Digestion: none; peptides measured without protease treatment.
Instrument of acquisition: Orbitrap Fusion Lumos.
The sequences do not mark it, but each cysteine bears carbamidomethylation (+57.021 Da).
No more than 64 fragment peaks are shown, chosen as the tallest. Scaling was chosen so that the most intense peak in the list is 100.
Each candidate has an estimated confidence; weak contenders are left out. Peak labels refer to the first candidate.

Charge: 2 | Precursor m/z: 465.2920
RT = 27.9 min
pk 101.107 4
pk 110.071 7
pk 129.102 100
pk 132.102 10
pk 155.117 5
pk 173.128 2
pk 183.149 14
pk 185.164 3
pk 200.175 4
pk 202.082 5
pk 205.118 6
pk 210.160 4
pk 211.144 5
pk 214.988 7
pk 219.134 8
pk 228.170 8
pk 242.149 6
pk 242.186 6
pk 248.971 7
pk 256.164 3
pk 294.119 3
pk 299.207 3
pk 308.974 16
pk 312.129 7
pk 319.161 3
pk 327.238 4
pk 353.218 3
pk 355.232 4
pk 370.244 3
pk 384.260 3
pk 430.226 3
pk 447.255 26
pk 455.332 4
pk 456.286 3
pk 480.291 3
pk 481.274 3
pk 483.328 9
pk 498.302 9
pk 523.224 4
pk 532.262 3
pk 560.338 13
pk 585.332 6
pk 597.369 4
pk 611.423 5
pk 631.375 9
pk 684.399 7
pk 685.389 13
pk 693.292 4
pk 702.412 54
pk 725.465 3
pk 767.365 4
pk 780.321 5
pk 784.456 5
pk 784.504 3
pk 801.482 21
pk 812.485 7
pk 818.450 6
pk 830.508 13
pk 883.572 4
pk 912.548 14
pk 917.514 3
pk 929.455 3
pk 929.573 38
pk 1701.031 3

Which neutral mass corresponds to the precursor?
Result 928.569 Da; calc: (m/z − 1.00728) × 2.

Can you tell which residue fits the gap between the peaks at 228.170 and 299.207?
The step is 71.037; alanine (A) has residue mass 71.037 and matches it.

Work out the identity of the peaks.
{"y7": 702.412, "precursor": 929.573, "y4": 447.255, "y8": 801.482, "y7-NH3": 685.389, "y5": 560.338, "b5": 483.328, "y6": 631.375, "b2": 228.170, "y7-H2O": 684.399, "VAA internal": 242.149, "y2": 205.118, "b6": 611.423, "b2-NH3": 211.144, "y8-NH3": 784.456, "VAAI internal": 355.232, "a1": 101.107, "a5": 455.332, "b2-H2O": 210.160, "a2": 200.175, "precursor-H2O++": 456.286, "y3": 319.161, "y4-NH3": 430.226, "AAI internal": 256.164, "b4": 370.244, "b7": 725.465, "AAIK internal": 384.260, "b3": 299.207, "b4-NH3": 353.218}

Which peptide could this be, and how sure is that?
  KVAAIKNSV, probability 0.99

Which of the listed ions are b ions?
b2, b3, b4, b5, b6 and b7.

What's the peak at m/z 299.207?
m/z 299.207 is b3: the first 3 residues (KVA), charge 1+.